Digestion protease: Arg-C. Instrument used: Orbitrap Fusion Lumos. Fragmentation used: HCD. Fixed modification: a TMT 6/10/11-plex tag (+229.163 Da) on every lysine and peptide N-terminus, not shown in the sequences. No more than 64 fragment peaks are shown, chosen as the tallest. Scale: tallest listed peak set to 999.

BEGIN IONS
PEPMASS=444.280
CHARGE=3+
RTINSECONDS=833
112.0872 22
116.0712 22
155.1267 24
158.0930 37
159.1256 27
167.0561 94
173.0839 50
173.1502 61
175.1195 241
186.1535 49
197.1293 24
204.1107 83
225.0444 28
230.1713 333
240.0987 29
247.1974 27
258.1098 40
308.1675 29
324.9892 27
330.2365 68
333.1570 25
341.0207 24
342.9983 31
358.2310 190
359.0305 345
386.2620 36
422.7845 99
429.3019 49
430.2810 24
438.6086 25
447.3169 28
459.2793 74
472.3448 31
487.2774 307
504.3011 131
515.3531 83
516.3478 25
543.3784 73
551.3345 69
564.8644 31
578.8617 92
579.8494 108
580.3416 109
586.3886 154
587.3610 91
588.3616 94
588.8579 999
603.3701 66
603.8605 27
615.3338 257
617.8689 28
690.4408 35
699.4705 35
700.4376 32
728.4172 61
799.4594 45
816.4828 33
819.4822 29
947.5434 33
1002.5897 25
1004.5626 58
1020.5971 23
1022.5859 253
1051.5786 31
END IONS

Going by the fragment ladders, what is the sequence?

Since the precursor at m/z 444.280 has charge 3+, its neutral mass is 1329.818 Da.

b ions, from the N-terminus, starting at a proton (1.007):
b1 358.2310: +357.2237 = Q with the terminal +229.16
b2 487.2774: +129.0464 = E
b3 615.3338: +128.0564 = Q
b4 728.4172: +113.0834 = L/I
b5 799.4594: +71.0422 = A
MH+ less water exceeds the last b ion by 513.36, corresponding to a gap consistent with K(+229.16) + R

Combined: QEQLA<gap 513.36>. These steps give only the mass of each gap. Leu and Ile weigh the same, so both are written L.

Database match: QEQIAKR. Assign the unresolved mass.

513.36 Da is K[TMT6plex]R, whose residues add up to 513.359.
Calculated mass 1329.813 Da; observed 1329.818 Da.

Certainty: 99%
Matched peaks: 230.1713 (whole tag), 487.2774 (b2), 615.3338 (b3), 175.1195 (y1), 358.2310 (b1), 586.3886 (y3-NH3), 422.7845 (y5++), 578.8617 (b6++), 515.3531 (y2-NH3), 459.2793 (a2), 330.2365 (a1), 728.4172 (b4), 799.4594 (b5), 158.0930 (y1-NH3), 699.4705 (y4-NH3), 438.6086 (precursor-NH3+++), 112.0872 (imm. R-NH3)